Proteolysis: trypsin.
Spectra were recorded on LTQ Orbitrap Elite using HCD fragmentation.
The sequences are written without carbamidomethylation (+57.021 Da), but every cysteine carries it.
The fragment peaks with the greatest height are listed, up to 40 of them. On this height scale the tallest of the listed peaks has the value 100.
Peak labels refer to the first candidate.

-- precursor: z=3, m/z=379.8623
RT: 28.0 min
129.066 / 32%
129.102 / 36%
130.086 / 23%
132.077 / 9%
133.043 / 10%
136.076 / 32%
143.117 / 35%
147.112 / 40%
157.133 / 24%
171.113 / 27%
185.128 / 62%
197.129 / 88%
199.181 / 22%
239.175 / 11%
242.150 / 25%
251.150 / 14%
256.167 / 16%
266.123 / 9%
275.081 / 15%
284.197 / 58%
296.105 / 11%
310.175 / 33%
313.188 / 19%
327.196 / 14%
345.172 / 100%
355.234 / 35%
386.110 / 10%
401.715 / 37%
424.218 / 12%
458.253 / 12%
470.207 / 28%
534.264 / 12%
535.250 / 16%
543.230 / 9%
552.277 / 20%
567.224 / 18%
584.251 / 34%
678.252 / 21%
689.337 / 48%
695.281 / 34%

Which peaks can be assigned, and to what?
129.10 y1-H2O, 130.09 y1-NH3, 133.04 immonium C(cam), 136.08 immonium Y, 147.11 y1, 157.13 a2, 185.13 b2, 242.15 int. AVA, 284.20 b3, 310.18 y2, 313.19 int. AVAA, 355.23 b4, 470.21 y3, 567.22 y4-NH3, 584.25 y4, 695.28 y5-NH3

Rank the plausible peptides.
IAVAAQNCYK
Match probability: 99%

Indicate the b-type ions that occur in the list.
b2, b3 and b4.

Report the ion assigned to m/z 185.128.
Peak at m/z 185.128, assigned b2: the first 2 residues (IA), charge 1+.

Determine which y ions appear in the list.
y1, y2, y3 and y4.

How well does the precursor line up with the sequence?
Since the calculated m/z is 379.8622, the error works out to +0.2 ppm.